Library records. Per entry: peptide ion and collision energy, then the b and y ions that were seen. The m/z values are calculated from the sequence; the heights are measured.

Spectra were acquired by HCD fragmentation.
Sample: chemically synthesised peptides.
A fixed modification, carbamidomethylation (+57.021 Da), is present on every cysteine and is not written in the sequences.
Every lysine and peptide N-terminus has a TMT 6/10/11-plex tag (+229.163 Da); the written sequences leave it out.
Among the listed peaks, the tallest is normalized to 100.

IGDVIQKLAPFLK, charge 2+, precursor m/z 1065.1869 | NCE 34
343.254 16 b1
376.276 48 y1
400.276 4 b2
489.360 17 y2
515.303 60 b3
606.889 5 b7(2+)
614.371 17 b4
636.428 3 y3
637.934 6 y7(2+)
663.431 8 b8(2+)
698.950 30 b9(2+)
701.963 9 y8(2+)
727.455 19 b5
733.481 100 y4
747.476 3 b10(2+)
758.505 10 y9(2+)
804.518 37 y5
808.039 37 y10(2+)
821.011 14 b11(2+)
855.514 12 b6
865.553 4 y11(2+)
877.553 17 b12(2+)
894.063 15 y12(2+)
917.602 19 y6
1212.772 15 b7
1274.860 6 y7
1325.856 18 b8
1396.893 28 b9
1402.919 7 y8
1516.003 3 y9
1615.071 6 y10
1641.014 2 b11

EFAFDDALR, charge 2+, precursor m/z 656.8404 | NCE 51
175.119 100 y1
288.203 7 y2
359.213 45 b1
359.240 18 y3
474.267 15 y4
506.281 46 b2
577.318 39 b3
589.294 2 y5
724.387 6 b4
807.400 1 y7
839.414 10 b5
954.441 8 b6

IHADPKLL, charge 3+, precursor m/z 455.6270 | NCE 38
132.102 8 y1
240.660 72 b2(2+)
245.186 7 y2
276.179 11 b3(2+)
333.692 100 b4(2+)
343.254 57 b1
382.219 5 b5(2+)
480.313 44 b2
551.350 6 b3
560.848 5 b6(2+)
602.444 10 y3
666.377 28 b4
699.497 29 y4
814.524 2 y5

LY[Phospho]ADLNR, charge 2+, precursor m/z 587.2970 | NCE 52
175.119 100 y1
289.162 15 y2
343.254 42 b1
402.246 43 y3
586.284 18 b2
657.321 6 b3
772.348 11 b4